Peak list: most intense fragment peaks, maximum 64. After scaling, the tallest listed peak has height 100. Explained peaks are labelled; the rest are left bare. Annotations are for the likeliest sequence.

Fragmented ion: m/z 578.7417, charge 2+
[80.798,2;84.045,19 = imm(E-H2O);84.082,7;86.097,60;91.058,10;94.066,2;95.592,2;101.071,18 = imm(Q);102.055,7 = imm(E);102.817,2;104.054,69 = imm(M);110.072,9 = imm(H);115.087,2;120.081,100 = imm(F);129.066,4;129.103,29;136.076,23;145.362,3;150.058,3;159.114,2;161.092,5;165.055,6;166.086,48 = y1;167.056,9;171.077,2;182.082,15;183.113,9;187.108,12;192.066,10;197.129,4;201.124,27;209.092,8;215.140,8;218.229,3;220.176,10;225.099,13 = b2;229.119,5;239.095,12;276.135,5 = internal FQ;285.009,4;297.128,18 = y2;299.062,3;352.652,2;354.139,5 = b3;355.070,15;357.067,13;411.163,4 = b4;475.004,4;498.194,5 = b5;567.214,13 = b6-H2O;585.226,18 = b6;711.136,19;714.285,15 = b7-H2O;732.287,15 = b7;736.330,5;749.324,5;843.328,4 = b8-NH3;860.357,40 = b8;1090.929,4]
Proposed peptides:
- SHEGSSFQMF (99%)
Monoisotopic mass: 1155.4655 Da | Intensity explained: 53% | Species: Homo sapiens | Precursor neutral mass: 1155.469 Da

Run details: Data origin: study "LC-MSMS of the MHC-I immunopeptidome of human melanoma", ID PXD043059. Species of origin: Homo sapiens. The study maps the MHC class I immunopeptidome of human melanoma to identify tumor antigens for immunotherapy. HLA class I-bound peptides were immunopurified and sequenced by LC-MS/MS, and the peptides were identified against sample-specific databases built from RNA-sequencing. The deposited runs come from several melanoma samples (cell lines or tumor tissues), each injected once or twice, with no treatment groups. Recorded for this sample: extract: MHC class I immunoprecipitated peptides. The spectra come from peptides that were not subjected to protease digestion. Instrument for these spectra: orbitrap.